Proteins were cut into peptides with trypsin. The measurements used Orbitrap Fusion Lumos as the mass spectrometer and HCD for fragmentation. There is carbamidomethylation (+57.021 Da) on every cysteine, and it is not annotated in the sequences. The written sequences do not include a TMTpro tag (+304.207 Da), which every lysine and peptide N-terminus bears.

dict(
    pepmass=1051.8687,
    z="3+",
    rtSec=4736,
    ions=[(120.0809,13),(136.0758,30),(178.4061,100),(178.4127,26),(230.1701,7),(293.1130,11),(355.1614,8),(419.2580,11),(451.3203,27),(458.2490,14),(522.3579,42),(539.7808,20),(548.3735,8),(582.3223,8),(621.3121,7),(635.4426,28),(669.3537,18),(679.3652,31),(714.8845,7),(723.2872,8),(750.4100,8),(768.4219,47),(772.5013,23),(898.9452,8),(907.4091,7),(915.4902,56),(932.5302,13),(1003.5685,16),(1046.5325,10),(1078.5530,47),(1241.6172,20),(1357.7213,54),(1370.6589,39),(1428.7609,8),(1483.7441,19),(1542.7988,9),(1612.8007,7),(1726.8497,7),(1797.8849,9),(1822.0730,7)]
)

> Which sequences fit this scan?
{"NYSVFYYEIQNAPEQACHLAK": "near certain"}

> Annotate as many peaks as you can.
y(1) = 451.3203, y(2) = 522.3579, y(3) = 635.4426, y(4) = 772.5013, y(5) = 932.5302, y(6) = 1003.5685, y(9) = 1357.7213, y(9)^2 = 679.3652, y(10) = 1428.7609, y(10)^2 = 714.8845, y(11) = 1542.7988, b(1) = 419.2580, b(2) = 582.3223, b(3) = 669.3537, b(4) = 768.4219, b(5) = 915.4902, b(6) = 1078.5530, b(7) = 1241.6172, b(8) = 1370.6589, b(9) = 1483.7441, b(4)-18 = 750.4100, YE internal = 293.1130, PEQ internal = 355.1614, PEQACH internal = 723.2872, immonium F = 120.0809, immonium Y = 136.0758